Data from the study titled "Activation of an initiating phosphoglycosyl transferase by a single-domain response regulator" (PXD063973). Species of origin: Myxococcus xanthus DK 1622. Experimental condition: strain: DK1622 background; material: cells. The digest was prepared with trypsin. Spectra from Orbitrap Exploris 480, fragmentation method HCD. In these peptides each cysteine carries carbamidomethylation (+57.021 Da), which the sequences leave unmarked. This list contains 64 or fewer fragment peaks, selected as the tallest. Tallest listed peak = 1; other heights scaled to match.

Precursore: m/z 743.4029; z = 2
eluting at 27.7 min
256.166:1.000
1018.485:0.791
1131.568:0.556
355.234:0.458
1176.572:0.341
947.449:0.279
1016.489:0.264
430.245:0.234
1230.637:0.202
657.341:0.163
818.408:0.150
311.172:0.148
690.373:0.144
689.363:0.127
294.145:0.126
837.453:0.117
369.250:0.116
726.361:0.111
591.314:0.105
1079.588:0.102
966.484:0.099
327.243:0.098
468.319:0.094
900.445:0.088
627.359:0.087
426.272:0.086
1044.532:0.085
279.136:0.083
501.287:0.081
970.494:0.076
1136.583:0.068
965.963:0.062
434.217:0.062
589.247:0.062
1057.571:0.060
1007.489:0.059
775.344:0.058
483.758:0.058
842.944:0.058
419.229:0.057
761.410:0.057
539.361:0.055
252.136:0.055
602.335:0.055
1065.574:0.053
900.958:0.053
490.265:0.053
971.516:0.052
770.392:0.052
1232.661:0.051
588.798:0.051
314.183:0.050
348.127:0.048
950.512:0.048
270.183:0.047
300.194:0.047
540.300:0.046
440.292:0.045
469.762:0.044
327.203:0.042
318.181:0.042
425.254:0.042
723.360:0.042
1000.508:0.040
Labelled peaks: 430.245 [y3 +WPK], 501.287 [y4 +A], 602.335 [y5 +T], 689.363 [y6 +S], 818.408 [y7 +E], 947.449 [y8 +E], 1018.485 [y9 +A], 1131.568 [y10 +I], 1230.637 [y11 +V], 256.166 [b3 +GVV], 355.234 [b4 +V], 468.319 [b5 +I], 539.361 [b6 +A]
First choice: GVVVIAEESTAWPK
Confidence in the match: 99%
Modifications: none
Calculated monoisotopic mass: 1484.7875 Da
Precursor error: +2.5 ppm
Share of listed intensity explained: 50%
Source protein: 1,4-alpha-glucan branching enzyme GlgB (glgB, Q1D654)
Position in protein: 461-474
Species: Myxococcus xanthus
Stretches of unproven order: G1-V3, W12-K14